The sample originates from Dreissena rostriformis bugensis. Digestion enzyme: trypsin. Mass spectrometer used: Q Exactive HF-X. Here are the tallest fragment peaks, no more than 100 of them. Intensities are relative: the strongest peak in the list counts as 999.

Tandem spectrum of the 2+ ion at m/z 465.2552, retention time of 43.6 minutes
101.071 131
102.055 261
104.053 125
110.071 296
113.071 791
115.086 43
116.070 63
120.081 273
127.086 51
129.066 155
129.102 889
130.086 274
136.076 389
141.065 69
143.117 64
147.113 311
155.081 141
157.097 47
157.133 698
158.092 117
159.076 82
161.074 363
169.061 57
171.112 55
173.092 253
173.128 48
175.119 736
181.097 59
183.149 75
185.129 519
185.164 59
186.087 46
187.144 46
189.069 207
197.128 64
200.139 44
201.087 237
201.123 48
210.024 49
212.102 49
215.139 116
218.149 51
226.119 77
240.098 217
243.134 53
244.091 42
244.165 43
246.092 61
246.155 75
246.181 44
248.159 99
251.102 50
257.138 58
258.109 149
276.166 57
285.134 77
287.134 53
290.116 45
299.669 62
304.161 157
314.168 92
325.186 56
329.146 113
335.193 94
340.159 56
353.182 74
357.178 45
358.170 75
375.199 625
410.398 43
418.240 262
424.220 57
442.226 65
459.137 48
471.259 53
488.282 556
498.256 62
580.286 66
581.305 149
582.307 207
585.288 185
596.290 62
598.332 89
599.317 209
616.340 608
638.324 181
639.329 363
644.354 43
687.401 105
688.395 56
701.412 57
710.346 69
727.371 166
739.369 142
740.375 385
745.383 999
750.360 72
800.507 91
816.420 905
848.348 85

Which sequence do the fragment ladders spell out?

The precursor's neutral mass is 928.496 Da, given m/z 465.2552 and charge 2+.

Reading the y ions from the C-terminus, with water plus a proton (19.018) as the start:
y1 175.119: +156.101 = R
y2 304.161: +129.042 = E
y3 375.199: +71.038 = A
y4 488.282: +113.083 = L/I
y5 616.340: +128.058 = Q
y6 745.383: +129.043 = E
y7 816.420: +71.037 = A
What is left from the last y ion to MH+: 113.08 = L/I

Stepping through the b ions from the N-terminus, beginning from a proton (1.007):
b2 185.129: +184.122 = a gap consistent with A + L/I
b3 314.168: +129.039 = E
b4 442.226: +128.058 = Q

Peptide matched to the spectrum: LAEQIAER, computed mass 928.498 Da. These steps cannot tell L from I.

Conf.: firm, 99%
Marked peaks:
* 101.071 = imm. Q
* 102.055 = imm. E
* 157.133 = a2
* 158.092 = y1-NH3
* 175.119 = y1
* 185.129 = b2
* 287.134 = y2-NH3
* 299.669 = y5-H2O 2+
* 304.161 = y2
* 314.168 = b3
* 329.146 = int. AEQ
* 358.170 = y3-NH3
* 375.199 = y3
* 424.220 = b4-H2O
* 442.226 = b4
* 471.259 = y4-NH3
* 488.282 = y4
* 598.332 = y5-H2O
* 599.317 = y5-NH3
* 616.340 = y5
* 727.371 = y6-H2O
* 745.383 = y6
* 816.420 = y7